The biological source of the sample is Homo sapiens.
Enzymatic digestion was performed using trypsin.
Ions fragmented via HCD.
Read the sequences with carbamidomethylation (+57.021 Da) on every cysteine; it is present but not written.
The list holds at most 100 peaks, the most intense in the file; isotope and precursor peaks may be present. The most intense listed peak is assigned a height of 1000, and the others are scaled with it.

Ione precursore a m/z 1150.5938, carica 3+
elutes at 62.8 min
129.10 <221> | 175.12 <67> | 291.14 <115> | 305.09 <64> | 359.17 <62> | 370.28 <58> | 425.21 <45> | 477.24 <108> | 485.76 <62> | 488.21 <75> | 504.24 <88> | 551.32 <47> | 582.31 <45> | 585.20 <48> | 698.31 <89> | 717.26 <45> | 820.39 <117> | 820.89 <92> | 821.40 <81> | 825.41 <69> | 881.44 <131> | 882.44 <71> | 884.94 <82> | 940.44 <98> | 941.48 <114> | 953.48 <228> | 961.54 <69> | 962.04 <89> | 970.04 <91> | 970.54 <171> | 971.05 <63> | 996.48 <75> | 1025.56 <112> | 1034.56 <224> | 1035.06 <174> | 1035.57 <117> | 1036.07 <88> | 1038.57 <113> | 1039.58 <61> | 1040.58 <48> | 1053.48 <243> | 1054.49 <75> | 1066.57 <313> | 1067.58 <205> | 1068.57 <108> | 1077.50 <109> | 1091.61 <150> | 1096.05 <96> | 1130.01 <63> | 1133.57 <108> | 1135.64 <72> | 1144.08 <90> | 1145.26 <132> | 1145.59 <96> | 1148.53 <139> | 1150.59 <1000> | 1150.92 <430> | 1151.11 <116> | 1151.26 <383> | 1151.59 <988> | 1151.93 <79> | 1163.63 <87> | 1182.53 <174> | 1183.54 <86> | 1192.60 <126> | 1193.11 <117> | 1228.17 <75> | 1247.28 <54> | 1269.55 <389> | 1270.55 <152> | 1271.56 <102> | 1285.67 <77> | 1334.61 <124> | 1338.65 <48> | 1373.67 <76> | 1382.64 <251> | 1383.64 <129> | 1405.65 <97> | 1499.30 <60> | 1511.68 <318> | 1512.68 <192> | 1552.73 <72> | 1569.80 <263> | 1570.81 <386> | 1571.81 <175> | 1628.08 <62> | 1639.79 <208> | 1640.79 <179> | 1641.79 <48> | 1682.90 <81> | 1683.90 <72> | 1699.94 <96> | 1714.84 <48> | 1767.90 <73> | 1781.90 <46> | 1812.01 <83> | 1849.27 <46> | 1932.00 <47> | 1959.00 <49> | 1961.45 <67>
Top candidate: (-17.03)-QVPFNEVRLPPPPDIKKEISEGDEVEVYSR 0.99
Modifications: cyclisation to pyroglutamate on the N-terminus
Formula: C155H241N39O50
Monoisotopic mass: 3448.7514 Da
Share of listed intensity explained: 74%
Bond coverage: 15 of 29
Protein: RNA-binding protein FXR1 (FXR1, P51114)
Protein's organism: Homo sapiens
Order not shown by the fragments: Q1-E6, V7-R8, P11-D14, G22-D23, E24-V27, Y28-S29
Peak annotations:
| m/z | ion |
|---|---|
| 175.12 | y1 |
| 359.17 | internal PFN |
| 370.28 | internal IKK |
| 425.21 | y3 |
| 477.24 | b8++ |
| 488.21 | internal PFNE |
| 504.24 | internal PPPPD |
| 551.32 | internal PPDIK |
| 582.31 | b10++ |
| 698.31 | b6 |
| 820.39 | y14++ |
| 820.89 | y14++ 13C |
| 821.40 | y14++ 13C2 |
| 881.44 | y7 |
| 882.44 | y7 13C |
| 953.48 | b8 |
| 961.54 | b17-NH3++ |
| 962.04 | b17-NH3++ 13C |
| 970.04 | b17++ |
| 970.54 | b17++ 13C |
| 1025.56 | b18-H2O++ |
| 1034.56 | b18++ |
| 1035.06 | b18++ 13C |
| 1035.57 | b18++ 13C2 |
| 1036.07 | b18++ 13C3 |
| 1038.57 | a9 |
| 1039.58 | a9 13C |
| 1040.58 | a9 13C2 |
| 1053.48 | y9 |
| 1054.49 | y9 13C |
| 1066.57 | b9 |
| 1067.58 | b9 13C |
| 1068.57 | b9 13C2 |
| 1144.08 | y20++ |
| 1150.59 | precursor+++ |
| 1150.92 | precursor+++ 13C |
| 1151.26 | precursor+++ 13C2 |
| 1151.59 | precursor+++ 13C3 |
| 1163.63 | b10 |
| 1182.53 | y10 |
| 1183.54 | y10 13C |
| 1192.60 | y21++ |
| 1193.11 | y21++ 13C |
| 1269.55 | y11 |
| 1270.55 | y11 13C |
| 1271.56 | y11 13C2 |
| 1382.64 | y12 |
| 1383.64 | y12 13C |
| 1511.68 | y13 |
| 1512.68 | y13 13C |
| 1569.80 | b14 |
| 1570.81 | b14 13C |
| 1571.81 | b14 13C2 |
| 1639.79 | y14 |
| 1640.79 | y14 13C |
| 1641.79 | y14 13C2 |
| 1682.90 | b15 |
| 1683.90 | b15 13C |